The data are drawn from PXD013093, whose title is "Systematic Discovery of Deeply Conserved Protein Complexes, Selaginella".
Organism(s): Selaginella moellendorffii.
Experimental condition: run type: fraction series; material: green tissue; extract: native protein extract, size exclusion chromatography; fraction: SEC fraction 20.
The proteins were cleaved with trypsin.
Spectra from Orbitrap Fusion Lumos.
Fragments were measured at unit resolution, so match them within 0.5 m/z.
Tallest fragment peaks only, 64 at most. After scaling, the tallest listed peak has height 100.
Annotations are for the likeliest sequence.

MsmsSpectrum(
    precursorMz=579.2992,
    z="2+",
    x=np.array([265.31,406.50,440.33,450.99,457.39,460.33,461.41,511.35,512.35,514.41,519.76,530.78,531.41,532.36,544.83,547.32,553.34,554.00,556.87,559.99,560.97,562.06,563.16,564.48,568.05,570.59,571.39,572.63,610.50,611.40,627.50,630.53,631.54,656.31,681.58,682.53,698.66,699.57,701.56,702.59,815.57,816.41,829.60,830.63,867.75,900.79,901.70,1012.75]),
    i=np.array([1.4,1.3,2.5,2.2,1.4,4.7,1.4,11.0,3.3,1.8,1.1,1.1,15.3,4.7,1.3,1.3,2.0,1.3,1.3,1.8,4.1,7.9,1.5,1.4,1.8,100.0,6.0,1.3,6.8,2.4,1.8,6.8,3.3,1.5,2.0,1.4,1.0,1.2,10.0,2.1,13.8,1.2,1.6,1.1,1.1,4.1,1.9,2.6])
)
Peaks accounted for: 440.33 b4-NH3 | 450.99 y9(2+) | 460.33 y4 | 461.41 y4 13C | 511.35 b5-NH3 | 512.35 b5-NH3 13C | 531.41 y5 | 532.36 y5 13C | 570.59 parent-H2O(2+) | 610.50 b6-NH3 | 611.40 b6-NH3 13C | 630.53 y6 | 631.54 y6 13C | 681.58 b7-NH3 | 701.56 y7 | 702.59 y7 13C | 1012.75 y10-NH3
Likeliest peptide: QEAQAVANAQK
Chance of being right: 0.99
Alternatives: none
Mods: none
Monoisotopic mass: 1156.5836 Da
Precursor mass error: +0.2 ppm
Observed mass: 1156.584 Da
Residues the ladder does not order: Q1-E2, A3-Q4, N8-K11